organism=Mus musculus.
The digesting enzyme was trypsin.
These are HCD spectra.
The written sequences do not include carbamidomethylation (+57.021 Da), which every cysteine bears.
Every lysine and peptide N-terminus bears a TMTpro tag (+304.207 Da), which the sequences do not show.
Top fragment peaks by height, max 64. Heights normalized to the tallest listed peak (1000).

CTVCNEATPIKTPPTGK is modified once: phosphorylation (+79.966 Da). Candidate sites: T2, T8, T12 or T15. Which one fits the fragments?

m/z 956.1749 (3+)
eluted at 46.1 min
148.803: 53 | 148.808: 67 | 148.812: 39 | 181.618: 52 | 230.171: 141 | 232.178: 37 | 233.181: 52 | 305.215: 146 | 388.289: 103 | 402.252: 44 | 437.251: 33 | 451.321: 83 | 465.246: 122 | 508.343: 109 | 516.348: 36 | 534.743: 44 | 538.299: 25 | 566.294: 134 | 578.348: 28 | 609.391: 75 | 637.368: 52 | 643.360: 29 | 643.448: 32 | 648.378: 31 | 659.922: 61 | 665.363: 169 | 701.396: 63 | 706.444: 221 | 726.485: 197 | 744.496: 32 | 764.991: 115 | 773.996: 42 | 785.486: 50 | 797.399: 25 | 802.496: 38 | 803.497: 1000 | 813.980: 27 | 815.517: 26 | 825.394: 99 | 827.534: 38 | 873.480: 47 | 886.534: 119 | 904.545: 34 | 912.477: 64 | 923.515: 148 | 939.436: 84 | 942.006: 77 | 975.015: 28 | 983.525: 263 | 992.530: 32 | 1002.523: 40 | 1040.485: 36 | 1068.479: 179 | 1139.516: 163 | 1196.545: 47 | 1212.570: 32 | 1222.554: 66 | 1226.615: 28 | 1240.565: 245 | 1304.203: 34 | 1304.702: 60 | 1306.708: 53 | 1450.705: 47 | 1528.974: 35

T12 fits y3 at 609.391, y4 at 706.444 and y5 at 803.497; the alternative, T15, fails to. Compatible with b11 2+ at 942.006, b8 at 1240.565 and b10 at 1450.705: T12. Not compatible: T8. The observation of b3 at 665.363, b6 at 1068.479 and b8 at 1240.565 is consistent with T12 and inconsistent with T2. site: T12 | peptide: CTVCNEATPIKT[Phospho]PPTGK.

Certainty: 0.99
Labelled peaks:
| m/z | ion |
|---|---|
| 803.497 | y5 |
| 983.525 | b12-H3PO4 2+ |
| 1240.565 | b8 |
| 706.444 | y4 |
| 1068.479 | b6 |
| 665.363 | b3 |
| 1139.516 | b7 |
| 923.515 | prec-H3PO4 3+ |
| 305.215 | intact tag |
| 566.294 | b2 |
| 465.246 | b1 |
| 886.534 | y6-H3PO4 |
| 764.991 | y9-H3PO4 2+ |
| 508.343 | y2 |
| 825.394 | b4 |
| 939.436 | b5 |
| 451.321 | y1 |
| 942.006 | b11 2+ |
| 609.391 | y3 |
| 1222.554 | b8-H2O |
| 659.922 | y7-H3PO4 2+ |
| 637.368 | a3 |
| 785.486 | y5-H2O |
| 1450.705 | b10 |
| 402.252 | y5 2+ |
| 1040.485 | a6 |
| 1528.974 | y9-H3PO4 |
| 437.251 | a1 |
| 744.496 | TPIK internal |
| 643.448 | PIK internal |
| 1212.570 | a8 |
| 813.980 | y9 2+ |
| 815.517 | y10-H3PO4 2+ |
| 538.299 | a2 |
| 797.399 | a4 |